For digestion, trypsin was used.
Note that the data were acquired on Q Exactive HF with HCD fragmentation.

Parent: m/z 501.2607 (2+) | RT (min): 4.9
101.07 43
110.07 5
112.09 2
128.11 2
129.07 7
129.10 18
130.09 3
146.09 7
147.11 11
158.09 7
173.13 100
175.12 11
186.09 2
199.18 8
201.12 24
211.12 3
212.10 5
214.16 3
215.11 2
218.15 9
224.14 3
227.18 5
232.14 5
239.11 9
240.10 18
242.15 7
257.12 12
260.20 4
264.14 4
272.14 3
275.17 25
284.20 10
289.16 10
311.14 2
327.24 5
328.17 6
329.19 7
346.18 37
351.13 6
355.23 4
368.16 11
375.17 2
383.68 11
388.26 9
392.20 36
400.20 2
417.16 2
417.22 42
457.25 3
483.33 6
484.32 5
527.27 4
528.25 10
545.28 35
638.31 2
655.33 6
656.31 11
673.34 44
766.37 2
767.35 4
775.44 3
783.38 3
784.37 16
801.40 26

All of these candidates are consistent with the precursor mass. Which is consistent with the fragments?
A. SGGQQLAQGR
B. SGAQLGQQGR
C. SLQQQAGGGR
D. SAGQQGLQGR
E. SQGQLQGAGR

(C)
Counting the matched b and y ions gives 2 for A, 4 for B, 9 for C, 2 for D and 2 for E.

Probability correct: 99%
Explained peaks: imm. Q (101.07), imm. R-NH3 (112.09), internal AG (129.07), y1-NH3 (158.09), a2 (173.13), y1 (175.12), internal AGG (186.09), b2 (201.12), internal LQ-CO (214.16), y2-NH3 (215.11), y2 (232.14), internal LQ (242.15), internal QQ (257.12), y3-NH3 (272.14), y3 (289.16), y4 (346.18), y5 (417.22), y6-NH3 (528.25), y6 (545.28), y7-NH3 (656.31), y7 (673.34), y8-NH3 (784.37), y8 (801.40)